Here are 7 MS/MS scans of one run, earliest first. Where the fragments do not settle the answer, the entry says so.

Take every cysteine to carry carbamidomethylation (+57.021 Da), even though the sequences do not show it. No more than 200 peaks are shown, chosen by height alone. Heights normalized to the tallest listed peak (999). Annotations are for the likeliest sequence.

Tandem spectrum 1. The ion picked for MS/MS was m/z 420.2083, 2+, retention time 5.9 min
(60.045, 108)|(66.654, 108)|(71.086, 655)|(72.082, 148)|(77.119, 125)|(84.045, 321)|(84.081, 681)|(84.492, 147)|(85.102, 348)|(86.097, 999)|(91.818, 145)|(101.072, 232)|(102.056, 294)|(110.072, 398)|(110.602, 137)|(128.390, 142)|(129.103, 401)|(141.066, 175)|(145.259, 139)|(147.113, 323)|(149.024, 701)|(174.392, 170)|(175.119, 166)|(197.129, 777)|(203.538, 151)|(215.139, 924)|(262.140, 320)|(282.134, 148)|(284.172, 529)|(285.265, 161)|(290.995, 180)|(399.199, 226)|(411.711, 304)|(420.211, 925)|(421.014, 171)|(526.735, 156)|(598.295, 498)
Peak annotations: no assignments
Best candidate: no reliable match

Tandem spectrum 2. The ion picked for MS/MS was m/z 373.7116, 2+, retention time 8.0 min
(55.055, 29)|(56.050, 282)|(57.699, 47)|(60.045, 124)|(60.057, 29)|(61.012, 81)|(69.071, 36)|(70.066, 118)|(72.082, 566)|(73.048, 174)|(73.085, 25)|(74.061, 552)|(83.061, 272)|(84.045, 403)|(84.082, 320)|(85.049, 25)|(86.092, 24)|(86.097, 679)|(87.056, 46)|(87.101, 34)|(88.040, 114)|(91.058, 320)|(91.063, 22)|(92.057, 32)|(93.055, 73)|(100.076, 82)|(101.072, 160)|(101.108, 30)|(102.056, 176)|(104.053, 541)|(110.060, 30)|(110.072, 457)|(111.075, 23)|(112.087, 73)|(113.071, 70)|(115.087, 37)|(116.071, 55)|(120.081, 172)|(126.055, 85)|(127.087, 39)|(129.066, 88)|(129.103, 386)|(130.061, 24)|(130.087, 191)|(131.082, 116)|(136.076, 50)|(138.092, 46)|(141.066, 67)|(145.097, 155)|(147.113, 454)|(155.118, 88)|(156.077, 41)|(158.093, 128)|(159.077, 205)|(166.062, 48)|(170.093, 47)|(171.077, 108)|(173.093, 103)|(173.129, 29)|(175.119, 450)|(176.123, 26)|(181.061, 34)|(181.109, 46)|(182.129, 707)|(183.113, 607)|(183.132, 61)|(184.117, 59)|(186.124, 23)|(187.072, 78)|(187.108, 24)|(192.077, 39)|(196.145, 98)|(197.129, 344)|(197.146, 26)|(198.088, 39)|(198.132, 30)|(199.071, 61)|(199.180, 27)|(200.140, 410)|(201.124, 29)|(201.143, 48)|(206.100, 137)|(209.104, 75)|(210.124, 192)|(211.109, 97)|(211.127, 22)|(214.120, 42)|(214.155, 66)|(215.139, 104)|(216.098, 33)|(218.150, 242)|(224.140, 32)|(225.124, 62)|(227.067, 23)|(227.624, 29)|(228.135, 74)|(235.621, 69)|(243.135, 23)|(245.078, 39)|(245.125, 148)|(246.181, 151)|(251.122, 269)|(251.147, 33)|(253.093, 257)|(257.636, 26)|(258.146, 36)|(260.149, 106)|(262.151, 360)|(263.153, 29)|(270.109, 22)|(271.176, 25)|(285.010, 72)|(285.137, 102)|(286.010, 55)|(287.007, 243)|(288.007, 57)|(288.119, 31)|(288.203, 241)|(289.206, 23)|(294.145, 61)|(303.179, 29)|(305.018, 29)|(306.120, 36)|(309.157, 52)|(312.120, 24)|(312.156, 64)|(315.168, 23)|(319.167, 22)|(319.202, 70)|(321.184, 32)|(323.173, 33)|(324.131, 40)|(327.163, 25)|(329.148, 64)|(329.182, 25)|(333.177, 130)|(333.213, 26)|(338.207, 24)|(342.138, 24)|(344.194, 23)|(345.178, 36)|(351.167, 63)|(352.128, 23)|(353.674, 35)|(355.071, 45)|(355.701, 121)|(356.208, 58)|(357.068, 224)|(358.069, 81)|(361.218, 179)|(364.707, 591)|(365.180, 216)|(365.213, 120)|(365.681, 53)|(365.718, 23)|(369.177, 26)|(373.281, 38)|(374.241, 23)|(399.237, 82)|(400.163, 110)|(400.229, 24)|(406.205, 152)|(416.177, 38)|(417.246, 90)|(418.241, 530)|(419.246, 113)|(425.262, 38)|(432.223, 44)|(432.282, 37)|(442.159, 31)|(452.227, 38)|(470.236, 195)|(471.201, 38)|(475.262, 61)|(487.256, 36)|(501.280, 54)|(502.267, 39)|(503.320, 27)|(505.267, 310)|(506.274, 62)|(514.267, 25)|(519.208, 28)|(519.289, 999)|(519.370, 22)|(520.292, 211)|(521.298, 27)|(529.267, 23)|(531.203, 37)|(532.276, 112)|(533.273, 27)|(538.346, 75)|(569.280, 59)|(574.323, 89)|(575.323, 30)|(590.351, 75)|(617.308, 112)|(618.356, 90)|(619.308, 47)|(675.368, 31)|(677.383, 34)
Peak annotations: 175.119: y1; 262.151: y2; 361.218: y3; 418.241: y4; 519.289: y5; 260.149: y5++; 618.356: y6; 228.135: b2; 329.182: b3; 158.093: y1-NH3; 245.125: y2-NH3; 344.194: y3-NH3; 400.229: y4-H2O; 501.280: y5-H2O; 502.267: y5-NH3; 210.124: b2-H2O; 211.109: b2-NH3; 312.156: b3-NH3; 369.177: b4-NH3; 101.072: a1; 200.140: a2; 364.707: parent-H2O++; 258.146: int(VTG); 345.178: int(TGVS); 60.045: immonium S; 72.082: immonium V; 74.061: immonium T; 84.045: immonium Q-NH3; 112.087: immonium R-NH3; 73.085: immonium V isotope; 85.049: immonium Q-NH3 isotope; 176.123: y1 isotope; 201.143: a2 isotope; 211.127: b2-H2O isotope; 263.153: y2 isotope; 419.246: y4 isotope; 520.292: y5 isotope; 521.298: y5 2nd isotope
Best candidate: QVTGVSR
Match probability: 0.95
Modifications: none
Error: +0.5 ppm

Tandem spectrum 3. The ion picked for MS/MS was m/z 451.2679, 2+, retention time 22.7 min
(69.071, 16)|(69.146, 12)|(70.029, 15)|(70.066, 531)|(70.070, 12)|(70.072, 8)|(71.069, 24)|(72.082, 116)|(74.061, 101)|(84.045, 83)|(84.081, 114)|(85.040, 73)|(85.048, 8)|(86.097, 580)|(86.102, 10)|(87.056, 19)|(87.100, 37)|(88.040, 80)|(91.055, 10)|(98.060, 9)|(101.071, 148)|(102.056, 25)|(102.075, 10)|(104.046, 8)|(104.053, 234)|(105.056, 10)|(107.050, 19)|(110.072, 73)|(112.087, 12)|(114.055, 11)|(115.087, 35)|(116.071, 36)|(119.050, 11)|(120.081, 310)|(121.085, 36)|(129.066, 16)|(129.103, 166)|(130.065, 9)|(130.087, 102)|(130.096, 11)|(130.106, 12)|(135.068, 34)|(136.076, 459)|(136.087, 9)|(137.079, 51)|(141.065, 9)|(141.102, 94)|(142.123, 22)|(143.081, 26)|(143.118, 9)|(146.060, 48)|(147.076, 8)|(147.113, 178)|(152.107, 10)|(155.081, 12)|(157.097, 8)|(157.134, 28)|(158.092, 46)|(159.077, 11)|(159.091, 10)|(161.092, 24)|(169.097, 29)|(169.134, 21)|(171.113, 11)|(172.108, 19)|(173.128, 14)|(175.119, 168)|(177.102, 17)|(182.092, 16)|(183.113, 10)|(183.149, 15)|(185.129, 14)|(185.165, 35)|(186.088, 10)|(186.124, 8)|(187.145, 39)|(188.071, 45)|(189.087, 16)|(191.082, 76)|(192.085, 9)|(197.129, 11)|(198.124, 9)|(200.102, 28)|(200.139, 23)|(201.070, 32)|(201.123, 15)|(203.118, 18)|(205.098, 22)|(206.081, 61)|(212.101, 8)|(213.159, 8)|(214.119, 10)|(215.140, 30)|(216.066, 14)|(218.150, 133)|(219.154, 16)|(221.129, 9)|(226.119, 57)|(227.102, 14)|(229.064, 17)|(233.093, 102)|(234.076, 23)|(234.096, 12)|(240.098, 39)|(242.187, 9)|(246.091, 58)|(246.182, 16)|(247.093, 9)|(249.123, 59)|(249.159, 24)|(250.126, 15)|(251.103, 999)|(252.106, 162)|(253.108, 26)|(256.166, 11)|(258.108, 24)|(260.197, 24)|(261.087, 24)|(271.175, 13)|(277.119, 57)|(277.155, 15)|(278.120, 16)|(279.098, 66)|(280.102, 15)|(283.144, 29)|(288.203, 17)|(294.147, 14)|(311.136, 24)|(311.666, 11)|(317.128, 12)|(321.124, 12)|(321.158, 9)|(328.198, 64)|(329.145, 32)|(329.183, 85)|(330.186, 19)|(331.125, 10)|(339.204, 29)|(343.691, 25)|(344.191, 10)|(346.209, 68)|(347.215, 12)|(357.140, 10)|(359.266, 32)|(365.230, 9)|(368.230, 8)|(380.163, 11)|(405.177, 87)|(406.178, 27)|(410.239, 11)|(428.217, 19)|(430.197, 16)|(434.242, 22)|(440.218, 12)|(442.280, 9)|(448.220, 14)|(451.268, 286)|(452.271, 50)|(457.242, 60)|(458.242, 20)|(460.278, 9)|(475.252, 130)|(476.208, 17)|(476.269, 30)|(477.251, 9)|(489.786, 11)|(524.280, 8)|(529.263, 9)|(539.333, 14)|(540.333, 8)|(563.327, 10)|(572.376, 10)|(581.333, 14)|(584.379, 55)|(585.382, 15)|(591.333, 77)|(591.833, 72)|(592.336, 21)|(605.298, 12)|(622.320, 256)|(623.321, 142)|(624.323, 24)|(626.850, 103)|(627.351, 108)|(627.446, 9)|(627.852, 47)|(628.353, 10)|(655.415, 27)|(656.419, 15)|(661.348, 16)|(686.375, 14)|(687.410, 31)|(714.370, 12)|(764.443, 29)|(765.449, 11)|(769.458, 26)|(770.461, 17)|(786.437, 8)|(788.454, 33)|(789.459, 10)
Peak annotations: 147.113: y1; 346.209: y3; 475.252: y4; 200.139: b2; 271.175: b3; 129.103: y1-H2O; 130.087: y1-NH3; 328.198: y3-H2O; 329.183: y3-NH3; 457.242: y4-H2O; 183.113: b2-NH3; 451.268: parent++; 84.045: immonium E-H2O; 84.081: immonium K-NH3; 101.071: immonium Q; 102.056: immonium E; 112.087: immonium R-NH3; 85.048: immonium E-H2O isotope; 102.075: immonium Q isotope; 330.186: y3-NH3 isotope; 347.215: y3 isotope; 458.242: y4-H2O isotope
Best candidate: KAAREAQK
Match probability: 0.50
Not ruled out: something unlisted (0.50)

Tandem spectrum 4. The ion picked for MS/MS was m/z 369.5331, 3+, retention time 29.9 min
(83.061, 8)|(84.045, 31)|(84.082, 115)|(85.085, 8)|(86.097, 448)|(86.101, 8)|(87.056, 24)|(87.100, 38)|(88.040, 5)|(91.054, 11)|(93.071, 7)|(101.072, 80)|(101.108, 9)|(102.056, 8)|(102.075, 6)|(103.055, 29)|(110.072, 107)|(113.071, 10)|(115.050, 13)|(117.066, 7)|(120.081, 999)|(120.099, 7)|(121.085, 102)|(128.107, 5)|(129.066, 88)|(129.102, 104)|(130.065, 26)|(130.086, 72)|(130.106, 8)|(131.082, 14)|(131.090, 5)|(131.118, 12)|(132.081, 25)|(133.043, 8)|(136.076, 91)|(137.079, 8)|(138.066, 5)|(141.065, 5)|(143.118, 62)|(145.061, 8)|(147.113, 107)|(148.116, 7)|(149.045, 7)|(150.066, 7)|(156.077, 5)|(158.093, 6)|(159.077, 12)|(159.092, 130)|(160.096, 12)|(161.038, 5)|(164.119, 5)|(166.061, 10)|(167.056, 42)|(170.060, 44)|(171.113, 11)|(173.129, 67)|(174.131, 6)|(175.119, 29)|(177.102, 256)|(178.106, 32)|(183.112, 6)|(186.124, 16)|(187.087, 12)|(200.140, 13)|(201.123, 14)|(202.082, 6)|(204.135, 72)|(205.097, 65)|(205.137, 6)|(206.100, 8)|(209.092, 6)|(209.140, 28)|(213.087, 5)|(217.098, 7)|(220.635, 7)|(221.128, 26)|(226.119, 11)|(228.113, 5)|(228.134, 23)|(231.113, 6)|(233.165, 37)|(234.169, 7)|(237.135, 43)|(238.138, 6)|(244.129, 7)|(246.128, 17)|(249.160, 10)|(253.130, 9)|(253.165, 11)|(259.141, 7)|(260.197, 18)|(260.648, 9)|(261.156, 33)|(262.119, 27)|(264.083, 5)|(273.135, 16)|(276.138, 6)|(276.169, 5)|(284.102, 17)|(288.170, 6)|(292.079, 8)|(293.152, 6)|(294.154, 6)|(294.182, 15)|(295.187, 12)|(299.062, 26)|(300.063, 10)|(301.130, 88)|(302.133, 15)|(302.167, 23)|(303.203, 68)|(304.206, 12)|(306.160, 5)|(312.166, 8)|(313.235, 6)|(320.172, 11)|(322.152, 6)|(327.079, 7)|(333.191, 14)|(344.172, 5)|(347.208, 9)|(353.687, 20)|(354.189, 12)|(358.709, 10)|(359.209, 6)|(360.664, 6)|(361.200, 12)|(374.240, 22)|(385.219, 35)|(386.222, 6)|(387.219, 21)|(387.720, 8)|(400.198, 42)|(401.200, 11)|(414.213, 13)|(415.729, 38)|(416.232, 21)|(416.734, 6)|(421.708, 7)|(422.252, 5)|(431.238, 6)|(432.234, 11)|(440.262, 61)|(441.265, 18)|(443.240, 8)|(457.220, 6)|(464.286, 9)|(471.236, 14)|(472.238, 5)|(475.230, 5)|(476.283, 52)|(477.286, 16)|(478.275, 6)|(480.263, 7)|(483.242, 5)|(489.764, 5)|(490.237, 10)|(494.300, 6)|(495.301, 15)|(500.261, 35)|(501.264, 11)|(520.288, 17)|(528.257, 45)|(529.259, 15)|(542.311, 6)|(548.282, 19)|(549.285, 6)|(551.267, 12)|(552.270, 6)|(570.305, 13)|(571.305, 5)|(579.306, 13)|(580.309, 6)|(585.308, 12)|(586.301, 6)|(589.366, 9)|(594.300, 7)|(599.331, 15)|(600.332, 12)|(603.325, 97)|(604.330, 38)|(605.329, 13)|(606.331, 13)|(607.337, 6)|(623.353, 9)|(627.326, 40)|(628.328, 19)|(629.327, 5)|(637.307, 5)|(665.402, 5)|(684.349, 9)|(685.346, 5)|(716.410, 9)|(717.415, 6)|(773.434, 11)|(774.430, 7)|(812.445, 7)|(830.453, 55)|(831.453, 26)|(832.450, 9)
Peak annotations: no assignments
Best candidate: no confident match

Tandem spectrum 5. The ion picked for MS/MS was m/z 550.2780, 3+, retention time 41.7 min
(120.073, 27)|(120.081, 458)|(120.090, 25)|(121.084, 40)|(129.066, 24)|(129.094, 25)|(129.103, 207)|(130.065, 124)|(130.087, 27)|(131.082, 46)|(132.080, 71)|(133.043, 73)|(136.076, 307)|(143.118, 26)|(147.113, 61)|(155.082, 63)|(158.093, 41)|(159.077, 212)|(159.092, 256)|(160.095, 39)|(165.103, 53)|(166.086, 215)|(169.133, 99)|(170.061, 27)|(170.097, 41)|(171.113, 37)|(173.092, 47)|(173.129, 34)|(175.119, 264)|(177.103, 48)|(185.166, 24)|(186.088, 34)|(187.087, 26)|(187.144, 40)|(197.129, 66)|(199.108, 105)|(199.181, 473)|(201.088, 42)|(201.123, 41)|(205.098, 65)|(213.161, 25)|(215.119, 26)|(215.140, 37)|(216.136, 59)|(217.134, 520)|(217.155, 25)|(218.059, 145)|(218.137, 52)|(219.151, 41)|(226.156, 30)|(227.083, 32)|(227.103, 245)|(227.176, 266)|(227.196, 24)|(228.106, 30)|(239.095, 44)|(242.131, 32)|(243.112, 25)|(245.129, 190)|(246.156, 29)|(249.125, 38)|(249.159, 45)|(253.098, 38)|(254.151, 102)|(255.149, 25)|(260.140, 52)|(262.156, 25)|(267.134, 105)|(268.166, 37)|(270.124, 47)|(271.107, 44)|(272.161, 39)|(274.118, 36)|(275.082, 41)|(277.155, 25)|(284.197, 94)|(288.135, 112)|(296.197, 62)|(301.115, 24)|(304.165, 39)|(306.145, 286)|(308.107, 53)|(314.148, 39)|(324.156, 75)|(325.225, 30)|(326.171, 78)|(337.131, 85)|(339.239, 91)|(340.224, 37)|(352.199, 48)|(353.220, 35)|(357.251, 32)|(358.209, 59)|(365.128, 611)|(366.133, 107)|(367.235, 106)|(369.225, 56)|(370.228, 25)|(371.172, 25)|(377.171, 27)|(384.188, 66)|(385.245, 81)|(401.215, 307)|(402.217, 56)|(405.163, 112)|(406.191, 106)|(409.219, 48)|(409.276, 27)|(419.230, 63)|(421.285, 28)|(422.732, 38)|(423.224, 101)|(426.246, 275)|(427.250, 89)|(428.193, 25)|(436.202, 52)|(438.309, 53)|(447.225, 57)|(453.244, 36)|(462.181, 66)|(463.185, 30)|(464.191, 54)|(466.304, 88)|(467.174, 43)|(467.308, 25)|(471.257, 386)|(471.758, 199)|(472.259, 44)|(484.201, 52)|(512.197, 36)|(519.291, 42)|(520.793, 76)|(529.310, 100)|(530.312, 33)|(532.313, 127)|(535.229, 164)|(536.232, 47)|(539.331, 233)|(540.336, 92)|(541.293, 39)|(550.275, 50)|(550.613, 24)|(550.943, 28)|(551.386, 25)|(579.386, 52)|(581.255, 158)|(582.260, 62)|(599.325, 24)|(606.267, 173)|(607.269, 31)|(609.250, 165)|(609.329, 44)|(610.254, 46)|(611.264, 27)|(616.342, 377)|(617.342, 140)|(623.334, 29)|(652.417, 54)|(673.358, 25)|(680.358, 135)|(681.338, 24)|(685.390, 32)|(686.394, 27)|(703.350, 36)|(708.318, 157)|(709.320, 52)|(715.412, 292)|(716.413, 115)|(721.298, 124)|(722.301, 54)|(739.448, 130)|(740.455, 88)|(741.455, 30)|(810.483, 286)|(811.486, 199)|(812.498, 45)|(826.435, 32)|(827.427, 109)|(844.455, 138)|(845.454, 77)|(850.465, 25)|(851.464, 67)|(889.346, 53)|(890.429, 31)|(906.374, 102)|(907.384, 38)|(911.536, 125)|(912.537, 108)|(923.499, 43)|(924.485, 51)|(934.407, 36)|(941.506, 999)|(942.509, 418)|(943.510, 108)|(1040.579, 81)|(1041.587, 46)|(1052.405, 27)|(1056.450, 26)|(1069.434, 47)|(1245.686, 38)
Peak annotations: no assignments
Best candidate: unidentified

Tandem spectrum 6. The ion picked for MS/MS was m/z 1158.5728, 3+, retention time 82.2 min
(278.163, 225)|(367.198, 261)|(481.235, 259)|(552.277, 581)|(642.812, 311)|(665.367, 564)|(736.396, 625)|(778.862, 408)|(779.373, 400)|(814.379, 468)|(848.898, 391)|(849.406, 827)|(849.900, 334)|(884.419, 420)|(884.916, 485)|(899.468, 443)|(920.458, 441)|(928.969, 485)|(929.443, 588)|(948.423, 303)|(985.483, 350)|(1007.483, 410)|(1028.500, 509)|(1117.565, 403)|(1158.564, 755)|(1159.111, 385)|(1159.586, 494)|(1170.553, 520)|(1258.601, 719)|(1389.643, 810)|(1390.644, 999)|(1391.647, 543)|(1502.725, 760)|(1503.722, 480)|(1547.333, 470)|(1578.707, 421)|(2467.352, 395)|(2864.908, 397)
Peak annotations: no assignments
Best candidate: no reliable match

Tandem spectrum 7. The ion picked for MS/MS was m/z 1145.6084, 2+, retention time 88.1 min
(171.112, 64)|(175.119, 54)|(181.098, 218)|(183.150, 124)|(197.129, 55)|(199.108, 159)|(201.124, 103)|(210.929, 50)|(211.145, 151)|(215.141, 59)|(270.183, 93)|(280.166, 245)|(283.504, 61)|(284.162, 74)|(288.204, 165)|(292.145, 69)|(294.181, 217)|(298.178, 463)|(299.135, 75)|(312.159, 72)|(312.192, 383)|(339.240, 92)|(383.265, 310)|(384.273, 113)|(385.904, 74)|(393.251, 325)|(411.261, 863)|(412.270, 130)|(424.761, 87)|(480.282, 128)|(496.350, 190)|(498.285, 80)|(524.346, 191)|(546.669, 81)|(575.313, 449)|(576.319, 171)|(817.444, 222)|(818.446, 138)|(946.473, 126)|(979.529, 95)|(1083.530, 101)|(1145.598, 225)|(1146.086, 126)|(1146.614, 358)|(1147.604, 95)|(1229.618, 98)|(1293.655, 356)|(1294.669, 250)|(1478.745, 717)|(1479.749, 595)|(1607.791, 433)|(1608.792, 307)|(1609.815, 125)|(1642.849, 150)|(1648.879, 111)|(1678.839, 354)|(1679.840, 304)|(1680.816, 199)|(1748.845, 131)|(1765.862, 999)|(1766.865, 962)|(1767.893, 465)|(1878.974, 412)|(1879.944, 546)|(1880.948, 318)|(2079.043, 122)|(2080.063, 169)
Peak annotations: no assignments
Best candidate: none found
A peptide near this m/z would explain some peaks: IPTVISAEGQFSLELEGTELR (2+, m/z 1145.10): 175.119: y1; 211.145: b2; 288.204: y2; 312.192: b3; 411.261: b4; 524.346: b5; 575.313: y5; 817.444: y7; 1478.745: y13; 1607.791: y14; 1678.839: y15; 1765.862: y16

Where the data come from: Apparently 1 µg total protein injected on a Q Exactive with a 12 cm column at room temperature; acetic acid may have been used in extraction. The sample was digested using trypsin. The spectra were recorded with HCD fragmentation.